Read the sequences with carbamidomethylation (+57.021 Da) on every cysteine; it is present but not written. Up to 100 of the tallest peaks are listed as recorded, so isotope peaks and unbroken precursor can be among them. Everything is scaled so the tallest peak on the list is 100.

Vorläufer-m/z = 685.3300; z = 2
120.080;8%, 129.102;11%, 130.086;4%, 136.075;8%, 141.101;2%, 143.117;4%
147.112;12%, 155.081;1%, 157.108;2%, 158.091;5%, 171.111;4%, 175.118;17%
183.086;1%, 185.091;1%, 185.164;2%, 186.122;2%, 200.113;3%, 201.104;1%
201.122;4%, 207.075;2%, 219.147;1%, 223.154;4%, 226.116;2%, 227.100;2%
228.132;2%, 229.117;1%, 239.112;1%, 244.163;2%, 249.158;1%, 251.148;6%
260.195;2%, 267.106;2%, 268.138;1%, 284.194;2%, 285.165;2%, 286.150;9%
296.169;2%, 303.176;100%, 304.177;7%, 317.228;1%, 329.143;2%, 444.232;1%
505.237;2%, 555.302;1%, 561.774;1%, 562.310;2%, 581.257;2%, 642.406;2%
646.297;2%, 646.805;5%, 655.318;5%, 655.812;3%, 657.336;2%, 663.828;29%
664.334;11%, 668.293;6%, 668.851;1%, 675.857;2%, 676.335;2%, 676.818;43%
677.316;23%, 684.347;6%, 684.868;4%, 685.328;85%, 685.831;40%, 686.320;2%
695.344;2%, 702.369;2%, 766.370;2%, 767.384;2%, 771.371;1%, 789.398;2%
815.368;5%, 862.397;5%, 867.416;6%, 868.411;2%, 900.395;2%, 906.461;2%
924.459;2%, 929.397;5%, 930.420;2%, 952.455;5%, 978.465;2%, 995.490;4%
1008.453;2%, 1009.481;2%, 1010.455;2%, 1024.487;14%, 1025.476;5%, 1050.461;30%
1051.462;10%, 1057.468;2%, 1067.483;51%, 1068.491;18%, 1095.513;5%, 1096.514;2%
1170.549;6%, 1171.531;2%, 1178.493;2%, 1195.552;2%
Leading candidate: [+43.0058]-RLQNFSYDQR (firm, 99%)
Formula: C58H88N20O19; Precursor error: -5.8 ppm; Intensity explained: 69%; Bond coverage: 9 of 9; Protein match: RNA-binding protein 12 (RBM12, Q9NTZ6); Protein's organism: Homo sapiens; Precursor neutral mass: 1368.645 Da; Residues whose order the peaks leave open: none
Assigned peaks: 303.176 y2; 685.328 prec 2+; 1067.483 b8; 676.818 prec-NH3 2+; 685.831 prec 2+ isotope; 1050.461 b8-NH3; 677.316 prec-NH3 2+ isotope; 1068.491 b8 isotope; 175.118 y1; 1051.462 b8-NH3 isotope; 286.150 y2-NH3; 136.075 imm(Y); 120.080 imm(F); 304.177 y2 isotope; 1170.549 y9; 668.293 y5; 815.368 y6; 158.091 y1-NH3; 952.455 b7; 929.397 y7; 200.113 b1; 285.165 y2-H2O; 296.169 b2-NH3; 157.108 y1-H2O; 581.257 y4; 702.369 b5; 789.398 b6; 924.459 a7; 676.335 prec-H2O 2+; 1195.552 b9; 1057.468 y8; 555.302 b4

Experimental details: The biological source of the sample is Homo sapiens. Recorded for this sample: run type: fraction series; strain: HEK293; material: cells; dose: 1 mg peptide; fraction: 04. The digestion used trypsin. The fragmentation method was HCD.